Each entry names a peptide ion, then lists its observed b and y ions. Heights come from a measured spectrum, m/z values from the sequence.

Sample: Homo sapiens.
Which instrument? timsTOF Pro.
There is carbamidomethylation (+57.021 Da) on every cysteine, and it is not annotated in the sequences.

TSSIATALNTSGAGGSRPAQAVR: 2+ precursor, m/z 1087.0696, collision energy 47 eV
274.187 ... 100 y2 / 345.224 ... 27 y3
460.240 ... 76 b5 / 641.373 ... 89 y6
745.409 ... 22 b8 / 1047.532 ... 22 b11

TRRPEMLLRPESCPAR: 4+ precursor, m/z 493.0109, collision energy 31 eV
320.680 ... 47 b5^2 / 343.209 ... 71 y3
386.200 ... 34 b6^2 / 408.687 ... 41 y7^2
442.742 ... 29 b7^2 / 486.738 ... 30 y8^2
499.284 ... 83 b8^2 / 503.239 ... 29 y4
511.310 ... 25 b4 / 543.280 ... 31 y9^2
590.271 ... 100 y5 / 599.822 ... 76 y10^2
640.353 ... 17 b5 / 665.342 ... 41 y11^2
690.382 ... 16 b11^2 / 719.314 ... 33 y6
729.863 ... 66 y12^2 / 733.898 ... 34 b12^2
778.390 ... 61 y13^2 / 816.367 ... 30 y7
856.440 ... 13 y14^2

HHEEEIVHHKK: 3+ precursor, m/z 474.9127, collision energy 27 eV
267.109 ... 92 b4^2 / 275.125 ... 75 b2
275.208 ... 46 y2 / 324.701 ... 75 y5^2
331.630 ... 25 b5^2 / 381.243 ... 80 y6^2
388.172 ... 46 b6^2 / 404.168 ... 41 b3
412.267 ... 69 y3 / 437.706 ... 100 b7^2
510.285 ... 27 y8^2 / 533.210 ... 13 b4
549.326 ... 28 y4 / 638.813 ... 87 b10^2
643.336 ... 51 y10^2 / 648.394 ... 46 y5
662.253 ... 76 b5 / 761.478 ... 33 y6
775.337 ... 98 b6 / 874.405 ... 65 b7
1011.464 ... 13 b8 / 1148.606 ... 51 y9

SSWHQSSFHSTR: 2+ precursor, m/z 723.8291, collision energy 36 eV
276.167 ... 50 y2 / 363.199 ... 27 y3
498.210 ... 100 b4 / 500.258 ... 60 y4
626.268 ... 32 b5 / 647.326 ... 68 y5
713.300 ... 12 b6 / 734.358 ... 37 y6
821.390 ... 96 y7 / 949.449 ... 36 y8
1084.459 ... 25 b9 / 1086.508 ... 40 y9

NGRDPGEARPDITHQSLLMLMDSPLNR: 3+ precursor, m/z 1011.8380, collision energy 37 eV
443.200 ... 60 b4 / 583.271 ... 100 b11^2
586.331 ... 61 y5 / 726.317 ... 71 b7
979.496 ... 85 b18^2 / 1224.592 ... 54 b22^2